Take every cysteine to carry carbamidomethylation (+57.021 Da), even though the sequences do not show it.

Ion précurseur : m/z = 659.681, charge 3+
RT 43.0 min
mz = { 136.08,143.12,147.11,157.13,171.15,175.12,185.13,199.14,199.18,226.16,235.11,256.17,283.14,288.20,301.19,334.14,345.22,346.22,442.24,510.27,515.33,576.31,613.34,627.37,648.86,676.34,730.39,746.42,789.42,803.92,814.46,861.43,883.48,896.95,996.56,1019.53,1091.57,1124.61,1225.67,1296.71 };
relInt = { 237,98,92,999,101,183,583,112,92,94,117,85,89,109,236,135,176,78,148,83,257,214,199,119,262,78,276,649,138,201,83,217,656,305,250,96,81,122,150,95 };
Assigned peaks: y1 +R (175.12), y5 (576.31), y7 +GI (746.42), y8 +H (883.48), y8++ (442.24), y9 +L (996.56), y10 +Q (1124.61), y11 +T (1225.67), y11++ (613.34), y12 +A (1296.71), y12++ (648.86), y13++ +Y (730.39), y14++ +F (803.92), y15++ +D (861.43), y16++ +A (896.95), b2 +AL (185.13), b3 +A (256.17), a2 (157.13), int. YA (235.11), int. ADF (334.14), imm(Y) (136.08)
Candidate: ALADFYATQLHGISVQSR, very high
Mods: none
Elemental formula: C88H137N25O27
Calculated mass: 1976.0116 Da
Share of listed intensity explained: 73%
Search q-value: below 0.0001
Order not fixed by the main ion series: A1-L2, G12-I13, S14-S17

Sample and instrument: organism=Burkholderia sp. H5.7(2011). Sample details: strain: SRS-46; genome: SAMN08567954; material: cells; treatment: uranyl nitrate; dose: 1000 µM uranium; time: 1 day; medium: 4 M medium with 0.04% yeast extract. Proteins were digested with trypsin. Measured on Q Exactive.